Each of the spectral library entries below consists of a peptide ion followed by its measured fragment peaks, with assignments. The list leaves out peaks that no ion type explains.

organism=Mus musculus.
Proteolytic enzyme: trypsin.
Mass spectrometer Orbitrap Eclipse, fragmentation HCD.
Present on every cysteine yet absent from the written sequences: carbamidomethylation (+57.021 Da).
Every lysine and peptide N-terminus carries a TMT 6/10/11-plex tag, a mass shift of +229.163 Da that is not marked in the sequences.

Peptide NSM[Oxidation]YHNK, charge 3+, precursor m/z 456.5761
110.071 | 100 = imm(H); 230.170 | 71 = whole tag; 490.318 | 68 = y2; 431.245 | 59 = b2; 514.281 | 44 = b3-CH4SO; 376.275 | 35 = y1; 136.076 | 33 = imm(Y); 677.344 | 25 = b4-CH4SO; 344.213 | 20 = b1; 403.250 | 20 = a2;
314.192 | 16 = y3 2+; 578.280 | 15 = b3; 413.234 | 11 = b2-H2O; 473.291 | 11 = y2-NH3; 627.377 | 10 = y3; 316.218 | 7 = a1; 713.348 | 5 = a4; 252.109 | 4 = int HN; 273.134 | 4 = int YH-CO; 741.343 | 4 = b4;
301.129 | 3 = int YH; 790.440 | 2 = y4; 305.679 | 2 = y3-NH3 2+; 560.269 | 2 = b3-H2O
Conf.: near certain

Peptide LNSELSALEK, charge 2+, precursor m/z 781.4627
230.170 | 100 = whole tag; 376.275 | 20 = y1; 673.370 | 16 = b4; 873.485 | 11 = b6; 343.254 | 11 = b1; 315.259 | 9 = a1; 944.522 | 9 = b7; 505.317 | 9 = y2; 786.454 | 8 = b5; 776.469 | 7 = y5;
457.296 | 7 = b2; 645.375 | 6 = a4; 1057.605 | 6 = b8; 1219.669 | 5 = y9; 618.401 | 5 = y3; 689.437 | 5 = y4; 889.552 | 4 = y6; 1186.647 | 4 = b9; 758.459 | 4 = y5-H2O; 544.328 | 4 = b3;
926.510 | 3 = b7-H2O; 516.333 | 3 = a3; 1105.625 | 3 = y8; 772.460 | 2 = parent-H2O 2+; 429.301 | 2 = a2
Conf.: near certain

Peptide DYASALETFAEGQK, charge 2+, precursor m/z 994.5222
230.170 | 100 = whole tag; 345.197 | 75 = b1; 666.329 | 48 = b4; 737.366 | 47 = b5; 376.276 | 40 = y1; 508.260 | 38 = b2; 561.356 | 38 = y3; 579.297 | 34 = b3; 480.265 | 31 = a2; 979.493 | 30 = b7;
850.450 | 29 = b6; 761.435 | 19 = y5; 690.398 | 16 = y4; 709.372 | 16 = a5; 648.319 | 15 = b4-H2O; 1080.540 | 15 = b8; 1009.550 | 14 = y7; 638.335 | 13 = a4; 551.302 | 13 = a3; 908.503 | 13 = y6;
1062.530 | 12 = b8-H2O; 719.356 | 12 = b5-H2O; 1138.593 | 10 = y8; 504.334 | 9 = y2; 120.081 | 8 = imm(F); 136.076 | 8 = imm(Y); 822.455 | 7 = a6; 1209.598 | 6 = b9-H2O; 1251.675 | 6 = y9; 1298.645 | 6 = b10;
951.498 | 5 = a7; 1409.745 | 5 = y11; 1227.607 | 5 = b9; 1427.687 | 4 = b11; 1199.614 | 4 = a9; 487.308 | 4 = y2-NH3; 1322.713 | 4 = y10; 961.487 | 3 = b7-H2O; 1480.781 | 3 = y12; 672.387 | 3 = y4-H2O;
985.516 | 3 = parent-H2O 2+; 1052.546 | 3 = a8; 1120.583 | 3 = y8-H2O; 201.087 | 3 = int AE
Conf.: near certain

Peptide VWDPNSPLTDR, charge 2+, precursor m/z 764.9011
230.170 | 100 = whole tag; 899.457 | 80 = y8; 630.345 | 41 = b3; 175.119 | 32 = y1; 329.238 | 26 = b1; 301.244 | 24 = a1; 212.103 | 7 = int PN; 515.318 | 7 = b2; 299.135 | 6 = int PNS; 183.149 | 6 = int PL-CO;
601.330 | 6 = y5; 584.303 | 6 = y5-NH3; 158.092 | 5 = y1-NH3; 882.430 | 5 = y8-NH3; 881.447 | 5 = y8-H2O; 928.473 | 5 = b6; 1200.564 | 5 = y10; 185.092 | 4 = int SP; 427.218 | 4 = int PLTD; 688.361 | 4 = y6;
213.087 | 3 = int DP; 841.439 | 3 = b5; 211.144 | 3 = int PL; 281.124 | 3 = int PNS-H2O; 374.167 | 3 = y3-NH3; 159.092 | 3 = imm(W); 167.081 | 3 = int SP-H2O; 112.087 | 3 = imm(R-NH3)
Conf.: near certain